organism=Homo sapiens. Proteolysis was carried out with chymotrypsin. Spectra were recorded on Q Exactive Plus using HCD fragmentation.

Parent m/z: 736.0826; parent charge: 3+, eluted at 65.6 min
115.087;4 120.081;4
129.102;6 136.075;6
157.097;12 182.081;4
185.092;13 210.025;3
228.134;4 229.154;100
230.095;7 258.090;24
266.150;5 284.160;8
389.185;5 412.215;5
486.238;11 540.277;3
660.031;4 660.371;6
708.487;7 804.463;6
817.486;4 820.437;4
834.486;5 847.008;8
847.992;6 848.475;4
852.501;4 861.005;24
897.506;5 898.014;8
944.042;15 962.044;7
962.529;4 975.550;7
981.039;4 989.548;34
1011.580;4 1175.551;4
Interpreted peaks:
157.097  a2
185.092  b2
228.134  int. VQ
229.154  y2
230.095  int. PC[+57.0215]-28
258.090  int. PC[+57.0215]
266.150  b3-18
284.160  b3
389.185  y3
412.215  b4
486.238  y4
540.277  b5
804.463  b15^2+
861.005  b16^2+
898.014  y16^2+
962.044  y17^2+
981.039  b18-17^2+
989.548  b18^2+
1011.580  y18^2+
Interpretation: SPVQQGVIIKRKSGEIPC[+57.0215]PL
Confidence in the match: fairly high
Modifications: carbamidomethylation on C18 | Theoretical neutral mass: 2205.2304 Da | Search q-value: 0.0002 | Stretches of unproven order: S1-P2, G6-E15, P19-L20